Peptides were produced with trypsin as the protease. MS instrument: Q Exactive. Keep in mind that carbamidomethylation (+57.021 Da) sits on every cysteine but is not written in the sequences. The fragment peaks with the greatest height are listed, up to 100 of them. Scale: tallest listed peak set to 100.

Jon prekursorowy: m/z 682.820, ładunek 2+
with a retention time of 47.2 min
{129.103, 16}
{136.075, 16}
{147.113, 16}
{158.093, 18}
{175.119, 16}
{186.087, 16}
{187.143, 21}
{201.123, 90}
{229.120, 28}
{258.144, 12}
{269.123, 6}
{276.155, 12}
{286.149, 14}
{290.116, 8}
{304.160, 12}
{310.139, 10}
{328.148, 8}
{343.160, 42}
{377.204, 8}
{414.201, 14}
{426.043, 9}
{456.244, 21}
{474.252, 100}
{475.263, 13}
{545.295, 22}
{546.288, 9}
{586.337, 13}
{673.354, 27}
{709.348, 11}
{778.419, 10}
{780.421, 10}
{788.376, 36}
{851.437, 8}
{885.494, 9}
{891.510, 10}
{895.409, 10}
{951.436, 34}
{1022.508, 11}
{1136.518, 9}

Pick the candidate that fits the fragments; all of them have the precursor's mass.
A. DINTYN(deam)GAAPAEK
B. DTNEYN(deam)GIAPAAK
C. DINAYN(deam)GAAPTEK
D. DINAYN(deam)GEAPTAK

Answer: C
Looking at matched b and y ions, we get 5 for A, 1 for B, 12 for C and 8 for D.

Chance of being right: 99%
Fragment matches:
y4 474.252
a2 201.123
b3 343.160
y8 788.376
y9 951.436
b2 229.120
y7 673.354
y5 545.295
y4-H2O 456.244
NA-CO internal 158.093
y1 147.113
y1-H2O 129.103
NA internal 186.087
immonium Y 136.075
b4 414.201
y2 276.155
y2-H2O 258.144
PTE-H2O internal 310.139
y11 1136.518
PTE internal 328.148
y3 377.204